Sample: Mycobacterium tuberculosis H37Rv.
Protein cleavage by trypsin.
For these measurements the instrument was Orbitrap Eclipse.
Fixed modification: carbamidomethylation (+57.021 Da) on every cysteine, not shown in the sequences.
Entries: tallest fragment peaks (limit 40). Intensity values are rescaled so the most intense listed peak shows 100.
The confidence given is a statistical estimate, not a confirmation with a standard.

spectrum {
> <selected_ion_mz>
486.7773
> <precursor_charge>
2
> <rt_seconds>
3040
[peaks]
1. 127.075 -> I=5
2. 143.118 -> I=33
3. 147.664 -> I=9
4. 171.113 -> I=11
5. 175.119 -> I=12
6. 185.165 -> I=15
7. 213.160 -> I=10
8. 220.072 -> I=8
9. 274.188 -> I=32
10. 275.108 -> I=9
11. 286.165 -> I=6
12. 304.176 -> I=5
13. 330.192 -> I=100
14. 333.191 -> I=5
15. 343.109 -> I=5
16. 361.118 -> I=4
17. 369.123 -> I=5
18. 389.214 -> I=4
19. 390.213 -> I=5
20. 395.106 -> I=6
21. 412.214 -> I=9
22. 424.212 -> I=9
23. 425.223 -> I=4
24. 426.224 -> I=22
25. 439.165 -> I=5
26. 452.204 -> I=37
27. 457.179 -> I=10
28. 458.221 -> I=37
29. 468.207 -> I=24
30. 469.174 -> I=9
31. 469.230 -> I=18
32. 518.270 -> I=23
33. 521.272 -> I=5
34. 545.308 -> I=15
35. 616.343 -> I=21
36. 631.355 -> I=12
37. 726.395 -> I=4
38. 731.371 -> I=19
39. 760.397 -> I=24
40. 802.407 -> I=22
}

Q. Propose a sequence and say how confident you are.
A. VLEIGAGTGR
How sure: 0.99

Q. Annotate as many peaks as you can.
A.
- y8, 760.40
- y6, 518.27
- a2, 185.17
- y1, 175.12
- y7, 631.36
- b2, 213.16
- y4, 390.21
- y3, 333.19